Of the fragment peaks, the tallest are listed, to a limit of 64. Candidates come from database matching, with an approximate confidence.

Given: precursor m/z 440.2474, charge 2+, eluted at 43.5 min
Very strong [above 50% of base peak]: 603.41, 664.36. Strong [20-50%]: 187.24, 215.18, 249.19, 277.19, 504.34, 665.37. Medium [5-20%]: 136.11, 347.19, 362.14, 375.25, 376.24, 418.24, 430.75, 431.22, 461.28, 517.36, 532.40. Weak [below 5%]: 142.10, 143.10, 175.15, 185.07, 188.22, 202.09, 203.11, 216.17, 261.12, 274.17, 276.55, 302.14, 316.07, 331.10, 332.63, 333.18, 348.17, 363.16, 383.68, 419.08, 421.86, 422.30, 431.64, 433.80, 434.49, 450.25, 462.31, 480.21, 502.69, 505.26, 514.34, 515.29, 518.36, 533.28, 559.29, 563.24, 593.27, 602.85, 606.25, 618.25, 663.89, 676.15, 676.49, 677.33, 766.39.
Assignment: LYVETVR
Match confidence: 0.99
Modified residues: none | Matched intensity: 46% | Cleavages seen: 6 of 6 | Protein: Carbamoyl-phosphate synthase (glutamine-hydrolyzing) (AB1Y20_015083, A0AB34JXG6) | Organism: Prymnesium parvum | Residues whose order the peaks leave open: none
Explained peaks: 136.11 = imm(Y), 175.15 = y1, 249.19 = a2, 274.17 = y2, 277.19 = b2, 375.25 = y3, 376.24 = b3, 431.22 = precursor-H2O 2+, 504.34 = y4, 505.26 = b4, 603.41 = y5, 766.39 = y6

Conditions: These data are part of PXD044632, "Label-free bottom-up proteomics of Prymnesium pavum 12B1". Species of origin: Prymnesium parvum. Recorded for this sample: strain: 12B1; material: lyophilized cell pellet; extract: tryptic peptides (urea/SDS lysate). Cleaved with trypsin. Which instrument and fragmentation? Orbitrap Fusion and CID. Fragment tolerance: 0.5 m/z.